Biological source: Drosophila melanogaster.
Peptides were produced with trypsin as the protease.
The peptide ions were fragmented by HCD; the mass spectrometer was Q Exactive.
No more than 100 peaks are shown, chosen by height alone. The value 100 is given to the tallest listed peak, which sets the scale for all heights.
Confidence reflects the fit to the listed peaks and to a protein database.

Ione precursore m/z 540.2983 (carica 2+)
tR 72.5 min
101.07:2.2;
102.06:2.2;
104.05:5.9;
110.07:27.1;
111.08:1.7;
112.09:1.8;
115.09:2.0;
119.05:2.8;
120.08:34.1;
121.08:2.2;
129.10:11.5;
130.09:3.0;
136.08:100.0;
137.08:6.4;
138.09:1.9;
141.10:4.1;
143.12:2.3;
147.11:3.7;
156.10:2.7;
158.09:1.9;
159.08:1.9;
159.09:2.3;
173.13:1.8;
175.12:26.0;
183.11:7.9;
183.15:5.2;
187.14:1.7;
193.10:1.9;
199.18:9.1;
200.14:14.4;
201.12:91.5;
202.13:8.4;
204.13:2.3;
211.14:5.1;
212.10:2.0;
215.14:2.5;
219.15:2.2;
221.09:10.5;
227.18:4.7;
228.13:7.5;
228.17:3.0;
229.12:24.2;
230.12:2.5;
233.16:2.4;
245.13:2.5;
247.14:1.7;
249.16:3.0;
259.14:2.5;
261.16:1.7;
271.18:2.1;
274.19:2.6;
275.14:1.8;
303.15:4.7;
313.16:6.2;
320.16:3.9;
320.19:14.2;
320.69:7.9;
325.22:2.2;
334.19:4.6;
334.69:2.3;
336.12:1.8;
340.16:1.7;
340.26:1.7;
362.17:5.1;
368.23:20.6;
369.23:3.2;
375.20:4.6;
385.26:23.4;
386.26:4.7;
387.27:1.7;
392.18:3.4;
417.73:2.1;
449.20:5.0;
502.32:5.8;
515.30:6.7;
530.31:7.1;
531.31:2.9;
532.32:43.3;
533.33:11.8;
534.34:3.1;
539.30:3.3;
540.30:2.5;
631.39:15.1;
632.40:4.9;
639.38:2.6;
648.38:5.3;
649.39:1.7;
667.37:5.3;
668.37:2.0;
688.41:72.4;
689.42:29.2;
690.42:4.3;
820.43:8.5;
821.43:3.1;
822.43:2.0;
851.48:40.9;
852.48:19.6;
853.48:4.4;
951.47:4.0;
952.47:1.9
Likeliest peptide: DLYGVFPLR (confidence 99%)
Mods: none
Error: +0.8 ppm
Intensity explained: 71%
Organism: Drosophila melanogaster
Peaks accounted for:
ion	m/z
immonium R-17	112.09
immonium F	120.08
immonium F M+1	121.08
immonium Y	136.08
immonium Y M+1	137.08
y1-17	158.09
y1	175.12
int. PL-28	183.15
int. YG-28	193.10
a2	201.12
a2 M+1	202.13
int. PL	211.14
int. VF-28	219.15
int. YG	221.09
b2	229.12
b2 M+1	230.12
int. FP	245.13
int. VF	247.14
y2-17	271.18
int. YGV	320.16
y3-17	368.23
y3-17 M+1	369.23
y3	385.26
y3 M+1	386.26
b3	392.18
y7-17^2+	417.73
b4	449.20
y4-17	515.30
y4	532.32
y4 M+1	533.33
y5	631.39
y5 M+1	632.40
y6	688.41
y6 M+1	689.42
y6 M+2	690.42
y7	851.48
y7 M+1	852.48
y7 M+2	853.48